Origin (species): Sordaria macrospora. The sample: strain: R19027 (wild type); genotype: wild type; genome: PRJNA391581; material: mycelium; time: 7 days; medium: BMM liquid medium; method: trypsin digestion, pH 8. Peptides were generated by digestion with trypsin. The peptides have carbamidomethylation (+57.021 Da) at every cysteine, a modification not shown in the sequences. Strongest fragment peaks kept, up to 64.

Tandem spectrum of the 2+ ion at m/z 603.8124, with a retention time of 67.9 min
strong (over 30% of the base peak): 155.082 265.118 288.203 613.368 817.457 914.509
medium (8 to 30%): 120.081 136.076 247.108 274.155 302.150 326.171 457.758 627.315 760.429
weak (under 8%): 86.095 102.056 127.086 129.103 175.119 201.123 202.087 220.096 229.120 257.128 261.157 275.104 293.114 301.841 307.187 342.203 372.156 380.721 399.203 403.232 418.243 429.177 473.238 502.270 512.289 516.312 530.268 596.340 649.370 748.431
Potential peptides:
- EYPGFPLDIR (0.99)
Modified residues: none
Molecular formula: C57H83N13O16
Error: +1.8 ppm
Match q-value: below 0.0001
Source protein: DUF7779 domain-containing protein (SMACR_12808, A0A8S8ZJ90)
Organism: Sordaria macrospora
Measured neutral mass: 1205.610 Da
Order not fixed by the main ion series: E1-Y2
Fragment ions: y1+ at 175.119, y2+ at 288.203, y3+ at 403.232, y4+ at 516.312, y5+ at 613.368, y5++ at 307.187, y6+ at 760.429, y6++ at 380.721, y7+ at 817.457, y8+ at 914.509, y8++ at 457.758, b2+ at 293.114, y5-NH3+ at 596.340, b2-H2O+ at 275.104, b3-H2O+ at 372.156, b4-H2O+ at 429.177, a1+ at 102.056, a2+ at 265.118, internal-PG-CO at 127.086, internal-PG at 155.082, internal-LD-CO at 201.123, internal-LD at 229.120, internal-PGF at 302.150, internal-PLD at 326.171, internal-LDI at 342.203, internal-PGFP at 399.203, internal-FPLD at 473.238, internal-PGFPL at 512.289, internal-PGFPLD at 627.315, L/I immonium at 86.095, F immonium at 120.081, Y immonium at 136.076